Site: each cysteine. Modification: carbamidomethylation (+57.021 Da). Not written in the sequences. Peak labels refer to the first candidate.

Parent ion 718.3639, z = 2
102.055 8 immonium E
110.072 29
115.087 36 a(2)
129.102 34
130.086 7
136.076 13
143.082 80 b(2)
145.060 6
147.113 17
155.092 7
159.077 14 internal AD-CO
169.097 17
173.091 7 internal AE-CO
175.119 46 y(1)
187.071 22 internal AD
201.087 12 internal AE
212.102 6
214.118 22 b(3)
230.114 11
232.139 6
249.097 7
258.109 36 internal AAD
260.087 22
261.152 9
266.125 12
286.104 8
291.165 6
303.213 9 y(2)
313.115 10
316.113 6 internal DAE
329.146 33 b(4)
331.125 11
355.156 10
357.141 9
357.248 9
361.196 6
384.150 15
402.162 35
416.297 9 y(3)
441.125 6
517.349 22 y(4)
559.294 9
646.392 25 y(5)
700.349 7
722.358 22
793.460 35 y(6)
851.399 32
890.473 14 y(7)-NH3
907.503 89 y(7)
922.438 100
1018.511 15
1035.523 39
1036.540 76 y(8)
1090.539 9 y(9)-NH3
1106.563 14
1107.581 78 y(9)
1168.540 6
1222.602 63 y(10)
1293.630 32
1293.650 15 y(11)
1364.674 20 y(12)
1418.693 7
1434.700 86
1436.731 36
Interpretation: AAADAENFETLKR
Estimated probability: 99%
Chemical formula: C61H98N18O22; Theoretical neutral mass: 1434.7103 Da; Explained intensity: 52%; Bonds covered: 12 of 12; Source protein: Uncharacterized protein (Tb10.61.2210, Q388F2); Protein positions: 155-167; Species: Trypanosoma brucei

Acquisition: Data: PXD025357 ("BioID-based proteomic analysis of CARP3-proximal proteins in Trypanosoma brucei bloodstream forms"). The sample analysed here came from Trypanosoma brucei. Recorded for this sample: material: cells; time: bloodstream form. Protease used: trypsin. Recorded on Q Exactive. Fragment peaks have been charge-reduced to 1+ wherever their charge could be determined.